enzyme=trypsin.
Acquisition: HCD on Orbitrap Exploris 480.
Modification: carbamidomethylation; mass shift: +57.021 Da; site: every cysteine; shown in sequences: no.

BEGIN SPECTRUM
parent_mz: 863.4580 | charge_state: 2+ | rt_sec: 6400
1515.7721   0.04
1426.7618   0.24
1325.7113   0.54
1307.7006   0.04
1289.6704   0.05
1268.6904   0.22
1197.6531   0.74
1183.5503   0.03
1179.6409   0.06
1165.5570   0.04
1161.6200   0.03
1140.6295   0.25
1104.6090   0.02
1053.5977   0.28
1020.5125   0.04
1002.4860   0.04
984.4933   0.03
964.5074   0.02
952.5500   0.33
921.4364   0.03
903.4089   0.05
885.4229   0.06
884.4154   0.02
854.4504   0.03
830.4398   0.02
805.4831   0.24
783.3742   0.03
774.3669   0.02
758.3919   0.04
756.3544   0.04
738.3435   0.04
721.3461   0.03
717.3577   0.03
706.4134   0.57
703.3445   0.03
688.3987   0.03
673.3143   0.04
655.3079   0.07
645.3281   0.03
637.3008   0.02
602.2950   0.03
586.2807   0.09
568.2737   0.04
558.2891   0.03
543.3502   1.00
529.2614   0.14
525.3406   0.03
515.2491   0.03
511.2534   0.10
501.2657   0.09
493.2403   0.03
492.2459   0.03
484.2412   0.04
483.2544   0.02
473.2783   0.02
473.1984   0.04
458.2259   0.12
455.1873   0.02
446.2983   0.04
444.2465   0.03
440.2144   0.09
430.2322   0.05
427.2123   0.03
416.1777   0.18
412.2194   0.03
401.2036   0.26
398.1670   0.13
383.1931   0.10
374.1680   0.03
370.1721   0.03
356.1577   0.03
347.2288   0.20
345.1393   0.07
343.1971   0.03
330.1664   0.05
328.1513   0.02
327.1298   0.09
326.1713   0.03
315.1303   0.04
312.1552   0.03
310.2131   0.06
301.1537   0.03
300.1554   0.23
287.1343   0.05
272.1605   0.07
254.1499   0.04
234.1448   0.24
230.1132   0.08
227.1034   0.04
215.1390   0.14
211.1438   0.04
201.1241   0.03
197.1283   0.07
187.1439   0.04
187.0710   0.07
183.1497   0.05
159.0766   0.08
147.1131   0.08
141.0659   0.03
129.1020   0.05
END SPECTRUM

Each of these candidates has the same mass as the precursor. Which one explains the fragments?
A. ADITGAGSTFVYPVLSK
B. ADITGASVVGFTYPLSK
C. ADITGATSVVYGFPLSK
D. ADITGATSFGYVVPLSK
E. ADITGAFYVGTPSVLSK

(A)

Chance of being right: 0.99
Ion assignments:
147.1131  y1
234.1448  y2
347.2288  y3
446.2983  y4
543.3502  y5
706.4134  y6
805.4831  y7
952.5500  y8
1053.5977  y9
1140.6295  y10
1197.6531  y11
1268.6904  y12
1325.7113  y13
1426.7618  y14
187.0710  b2
300.1554  b3
401.2036  b4
458.2259  b5
529.2614  b6
586.2807  b7
673.3143  b8
774.3669  b9
921.4364  b10
129.1020  y1-H2O
525.3406  y5-H2O
688.3987  y6-H2O
1179.6409  y11-H2O
1307.7006  y13-H2O
383.1931  b4-H2O
440.2144  b5-H2O
511.2534  b6-H2O
568.2737  b7-H2O
655.3079  b8-H2O
756.3544  b9-H2O
1002.4860  b11-H2O
1165.5570  b12-H2O
159.0766  a2
272.1605  a3
430.2322  a5
501.2657  a6
558.2891  a7
854.4504  precursor-H2O^2+
187.1439  internal-IT-CO
197.1283  internal-PV
201.1241  internal-LS
215.1390  internal-IT
230.1132  internal-TGA
287.1343  internal-TGAG
310.2131  internal-PVL
312.1552  internal-DIT-H2O
330.1664  internal-DIT
343.1971  internal-ITGA
473.2783  internal-YPVL